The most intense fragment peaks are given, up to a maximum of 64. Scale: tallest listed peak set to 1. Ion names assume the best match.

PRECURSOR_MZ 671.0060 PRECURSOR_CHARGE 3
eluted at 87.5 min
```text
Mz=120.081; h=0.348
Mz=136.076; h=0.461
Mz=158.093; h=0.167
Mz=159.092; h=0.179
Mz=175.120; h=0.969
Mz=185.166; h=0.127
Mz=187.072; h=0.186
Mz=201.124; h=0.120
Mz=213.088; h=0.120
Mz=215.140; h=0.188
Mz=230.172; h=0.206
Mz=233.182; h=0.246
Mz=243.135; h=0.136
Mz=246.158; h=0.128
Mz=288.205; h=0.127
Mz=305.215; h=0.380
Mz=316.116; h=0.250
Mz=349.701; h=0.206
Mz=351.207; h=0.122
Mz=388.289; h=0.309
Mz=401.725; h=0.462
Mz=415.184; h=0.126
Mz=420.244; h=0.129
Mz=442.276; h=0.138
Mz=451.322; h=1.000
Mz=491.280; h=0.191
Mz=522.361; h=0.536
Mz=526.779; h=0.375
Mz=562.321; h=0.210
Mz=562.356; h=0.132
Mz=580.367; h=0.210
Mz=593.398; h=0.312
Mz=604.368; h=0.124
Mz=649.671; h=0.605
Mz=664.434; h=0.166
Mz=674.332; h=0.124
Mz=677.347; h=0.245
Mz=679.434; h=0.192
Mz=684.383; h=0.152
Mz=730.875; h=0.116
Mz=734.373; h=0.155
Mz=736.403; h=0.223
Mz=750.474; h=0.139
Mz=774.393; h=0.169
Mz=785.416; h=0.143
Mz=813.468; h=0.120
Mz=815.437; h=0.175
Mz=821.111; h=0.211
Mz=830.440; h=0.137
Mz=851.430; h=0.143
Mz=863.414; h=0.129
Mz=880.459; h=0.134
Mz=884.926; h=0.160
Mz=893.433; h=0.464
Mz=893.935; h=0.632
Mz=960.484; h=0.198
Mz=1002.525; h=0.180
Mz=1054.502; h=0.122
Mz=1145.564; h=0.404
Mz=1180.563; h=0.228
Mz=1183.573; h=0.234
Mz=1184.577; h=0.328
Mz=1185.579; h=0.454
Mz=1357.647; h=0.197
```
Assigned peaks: 175.120 [y1], 246.158 [y2], 401.725 [b4++], 674.332 [b8++], 730.875 [b9++], 774.393 [b10++], 158.093 [y1-NH3], 830.440 [y8-CH4SO], 1145.564 [y10-CH4SO], 1357.647 [y12-CH4SO], 785.416 [b4-NH3], 649.671 [precursor-CH4SO+++], 159.092 [imm W], 305.215 [tag ion]
Suggested sequence: (tmtpro)-ERPDWEETLSAM(ox)AR
Estimated probability: 90%
Formula: C79[13C]7H136N22[15N]2O29S; Error: +8.0 ppm; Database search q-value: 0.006; Protein: Rho GTPase-activating protein 32 (Arhgap32, Q811P8); Residues: 64-77; Species: Mus musculus; Precursor neutral mass: 2009.996 Da; Stretches of unproven order: E1-D4, W5-T8, A11-M12

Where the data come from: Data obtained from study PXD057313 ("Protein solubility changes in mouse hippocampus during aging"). The specimen is from Mus musculus. Experimental condition: run type: fraction series; material: hippocampus; fraction: 27. Peptides were produced with trypsin as the protease. Acquisition: HCD on Orbitrap Exploris 480.